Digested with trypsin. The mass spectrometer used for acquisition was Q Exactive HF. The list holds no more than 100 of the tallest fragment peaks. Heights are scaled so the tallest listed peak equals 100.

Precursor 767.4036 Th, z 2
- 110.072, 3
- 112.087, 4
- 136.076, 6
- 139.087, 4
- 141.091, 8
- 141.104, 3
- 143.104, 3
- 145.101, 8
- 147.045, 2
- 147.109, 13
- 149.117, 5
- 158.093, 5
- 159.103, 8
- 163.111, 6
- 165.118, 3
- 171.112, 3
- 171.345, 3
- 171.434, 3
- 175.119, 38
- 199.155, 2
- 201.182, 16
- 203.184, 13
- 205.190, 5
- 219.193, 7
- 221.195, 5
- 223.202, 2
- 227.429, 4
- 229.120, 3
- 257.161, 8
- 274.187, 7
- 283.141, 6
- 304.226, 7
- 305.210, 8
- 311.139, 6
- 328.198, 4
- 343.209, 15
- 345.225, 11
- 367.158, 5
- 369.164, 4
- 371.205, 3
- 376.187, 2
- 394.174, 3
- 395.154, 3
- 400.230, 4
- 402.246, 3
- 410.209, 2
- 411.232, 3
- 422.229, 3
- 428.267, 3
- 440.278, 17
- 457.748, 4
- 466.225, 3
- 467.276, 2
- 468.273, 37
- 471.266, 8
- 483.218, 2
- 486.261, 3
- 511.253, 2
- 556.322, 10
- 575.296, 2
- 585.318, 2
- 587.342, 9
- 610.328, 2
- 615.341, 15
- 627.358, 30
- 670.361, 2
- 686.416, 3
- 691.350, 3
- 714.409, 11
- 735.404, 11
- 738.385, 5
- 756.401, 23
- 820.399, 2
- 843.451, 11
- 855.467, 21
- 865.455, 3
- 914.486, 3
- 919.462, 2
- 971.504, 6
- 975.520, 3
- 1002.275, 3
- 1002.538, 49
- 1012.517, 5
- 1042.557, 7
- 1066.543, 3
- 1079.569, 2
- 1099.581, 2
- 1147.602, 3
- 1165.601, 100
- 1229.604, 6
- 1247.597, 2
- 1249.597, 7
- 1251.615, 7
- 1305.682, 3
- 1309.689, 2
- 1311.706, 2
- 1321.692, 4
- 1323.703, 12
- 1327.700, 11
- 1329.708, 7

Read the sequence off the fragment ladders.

The precursor sits at m/z 767.4036 with charge 2+, so the neutral mass is 1532.793 Da.

Start at 19.018 (water plus a proton) and follow the y series from the C-terminus:
y1 175.119: +156.101 = R
y2 274.187: +99.068 = V
y3 345.225: +71.038 = A
y(n) 691.350: +346.125 = a gap that may be C(+57.02) + W (this step gives no order)
y(n) 820.399: +129.049 = E
y(n) 919.462: +99.063 = V
y(n) 1066.543: +147.081 = F
From: last y ion; to: whole peptide (MH+); difference: 467.26 = Y with the terminal +304.21

b ions read from the N-terminal end; the starting point is a proton (1.007):
b1 468.273: +467.266 = Y with the terminal +304.21
b2 615.341: +147.068 = F
b3 714.409: +99.068 = V
b4 843.451: +129.042 = E
b5 914.486: +71.035 = A
b6 971.504: +57.018 = G
b7 1042.557: +71.053 = A

b 1042.557 plus y 345.225 differs from the neutral mass plus two protons by 147.03 = M(+15.99)

This spectrum was matched to (+304.21)-YFVEAGAM(+15.99)AVR, which has a computed mass of 1532.796 Da.

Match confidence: very strong, 99%
Assigned peaks: 112.09 R-17 immonium | 136.08 Y immonium | 158.09 y1-17 | 175.12 y1 | 257.16 y2-17 | 274.19 y2 | 305.21 intact tag | 328.20 y3-17 | 345.23 y3 | 376.19 int. FVE | 440.28 a1 | 468.27 b1 | 556.32 y6-64 | 587.34 a2 | 615.34 b2 | 627.36 y7-64 | 686.42 a3 | 691.35 y7 | 714.41 b3 | 735.40 precursor-64(2+) | 756.40 y8-64 | 820.40 y8 | 843.45 b4 | 855.47 y9-64 | 914.49 b5 | 919.46 y9 | 971.50 b6 | 1002.54 y10-64 | 1042.56 b7 | 1066.54 y10